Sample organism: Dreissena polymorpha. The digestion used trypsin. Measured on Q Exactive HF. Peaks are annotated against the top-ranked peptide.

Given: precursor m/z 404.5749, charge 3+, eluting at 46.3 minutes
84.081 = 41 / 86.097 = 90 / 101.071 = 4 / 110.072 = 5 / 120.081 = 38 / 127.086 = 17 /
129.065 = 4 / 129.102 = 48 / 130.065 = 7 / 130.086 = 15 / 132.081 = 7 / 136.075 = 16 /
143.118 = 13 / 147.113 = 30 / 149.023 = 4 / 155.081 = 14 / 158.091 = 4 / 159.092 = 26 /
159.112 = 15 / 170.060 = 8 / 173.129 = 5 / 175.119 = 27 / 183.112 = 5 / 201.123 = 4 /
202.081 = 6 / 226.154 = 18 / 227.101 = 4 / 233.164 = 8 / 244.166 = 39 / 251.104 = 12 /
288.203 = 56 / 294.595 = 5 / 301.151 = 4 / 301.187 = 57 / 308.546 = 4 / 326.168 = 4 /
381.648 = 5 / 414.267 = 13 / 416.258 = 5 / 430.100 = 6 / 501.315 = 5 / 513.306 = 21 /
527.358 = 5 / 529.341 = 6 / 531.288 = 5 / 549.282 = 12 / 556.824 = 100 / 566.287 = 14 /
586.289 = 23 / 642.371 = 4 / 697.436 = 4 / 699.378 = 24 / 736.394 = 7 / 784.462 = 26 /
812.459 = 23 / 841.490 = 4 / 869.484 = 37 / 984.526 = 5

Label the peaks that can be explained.
84.081 [imm K-NH3], 86.097 [imm L/I], 129.102 [y1-H2O], 130.086 [y1-NH3], 147.113 [y1], 159.112 [a2], 226.154 [y2-H2O], 244.166 [y2], 301.151 [b3], 301.187 [y3], 414.267 [y4], 513.306 [y9 2+], 527.358 [y5], 556.824 [y10 2+], 642.371 [y6]

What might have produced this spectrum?
VSNIRDLIGPK [firm]

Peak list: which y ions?
y1, y2, y3, y4, y5, y6, y9 and y10.

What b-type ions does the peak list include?
b3.

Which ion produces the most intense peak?
The peak at m/z 556.824 comes from y10 2+, that is, the last 10 residues (SNIRDLIGPK), charge 2+.